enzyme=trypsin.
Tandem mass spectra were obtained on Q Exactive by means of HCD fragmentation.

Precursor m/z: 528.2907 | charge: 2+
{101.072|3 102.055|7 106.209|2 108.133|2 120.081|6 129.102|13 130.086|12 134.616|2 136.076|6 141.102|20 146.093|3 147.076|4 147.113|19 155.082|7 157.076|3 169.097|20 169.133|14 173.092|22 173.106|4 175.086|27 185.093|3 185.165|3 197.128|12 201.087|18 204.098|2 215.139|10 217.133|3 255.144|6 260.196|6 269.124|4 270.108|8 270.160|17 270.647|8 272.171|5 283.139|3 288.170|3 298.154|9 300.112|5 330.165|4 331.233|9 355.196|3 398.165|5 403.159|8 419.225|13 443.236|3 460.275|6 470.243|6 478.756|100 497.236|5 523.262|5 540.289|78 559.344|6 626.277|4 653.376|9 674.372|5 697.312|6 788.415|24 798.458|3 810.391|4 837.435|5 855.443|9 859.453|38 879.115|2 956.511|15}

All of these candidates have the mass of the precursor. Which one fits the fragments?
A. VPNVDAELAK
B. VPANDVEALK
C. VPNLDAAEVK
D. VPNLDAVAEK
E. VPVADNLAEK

Option B, VPANDVEALK.

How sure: 99%
What each peak is:
478.76	y9++
859.45	y8+
788.42	y7+
147.11	y1+
956.51	y9+
169.13	a2+
129.10	y1-H2O+
130.09	y1-NH3+
197.13	b2+
331.23	y3+
102.06	immonium E
559.34	y5+
260.20	y2+
470.24	y9-NH3++
460.28	y4+
497.24	b5+
674.37	y6+
398.17	internal PAND
626.28	internal PANDVE
283.14	internal PAN